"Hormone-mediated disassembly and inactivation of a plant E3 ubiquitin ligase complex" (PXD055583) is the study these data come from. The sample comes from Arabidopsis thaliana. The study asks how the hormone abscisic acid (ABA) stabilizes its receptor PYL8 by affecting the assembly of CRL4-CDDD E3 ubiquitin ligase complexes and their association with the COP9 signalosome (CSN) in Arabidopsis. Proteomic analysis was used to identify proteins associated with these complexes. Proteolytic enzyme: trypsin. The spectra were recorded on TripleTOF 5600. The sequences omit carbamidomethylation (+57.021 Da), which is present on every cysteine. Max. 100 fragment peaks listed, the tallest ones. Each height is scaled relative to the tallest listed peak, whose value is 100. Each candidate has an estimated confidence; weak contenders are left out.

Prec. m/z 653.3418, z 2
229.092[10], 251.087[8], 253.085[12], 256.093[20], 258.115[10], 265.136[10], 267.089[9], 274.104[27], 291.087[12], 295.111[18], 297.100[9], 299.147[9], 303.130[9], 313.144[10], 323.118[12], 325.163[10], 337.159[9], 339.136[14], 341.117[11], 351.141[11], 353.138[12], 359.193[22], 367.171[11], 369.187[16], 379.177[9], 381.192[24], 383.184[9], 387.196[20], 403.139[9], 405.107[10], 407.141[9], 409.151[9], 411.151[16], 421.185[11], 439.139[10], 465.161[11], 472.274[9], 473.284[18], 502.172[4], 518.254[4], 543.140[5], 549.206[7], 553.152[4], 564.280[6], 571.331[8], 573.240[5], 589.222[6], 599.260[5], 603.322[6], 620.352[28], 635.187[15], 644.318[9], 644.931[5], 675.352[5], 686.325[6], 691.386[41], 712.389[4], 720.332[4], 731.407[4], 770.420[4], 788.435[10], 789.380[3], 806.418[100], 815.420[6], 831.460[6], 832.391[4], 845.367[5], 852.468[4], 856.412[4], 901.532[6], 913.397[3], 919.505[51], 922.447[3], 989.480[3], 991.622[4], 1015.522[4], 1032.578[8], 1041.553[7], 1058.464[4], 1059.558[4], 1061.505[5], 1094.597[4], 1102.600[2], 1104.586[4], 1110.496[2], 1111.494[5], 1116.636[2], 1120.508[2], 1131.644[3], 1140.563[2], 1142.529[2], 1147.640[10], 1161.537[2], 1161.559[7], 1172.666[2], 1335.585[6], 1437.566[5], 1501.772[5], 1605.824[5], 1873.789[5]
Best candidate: ASDLIDAFLANR (very high)
Modified residues: none
Theoretical neutral mass: 1304.6725 Da
Observed mass: 1304.669 Da
Stretches of unproven order: A1-D3, L9-R12
Fragment annotation:
473.284 y4
620.352 y5
691.386 y6
806.418 y7
919.505 y8
1032.578 y9
274.104 b3
686.325 b7
603.322 y5-NH3
789.380 y7-NH3
256.093 b3-H2O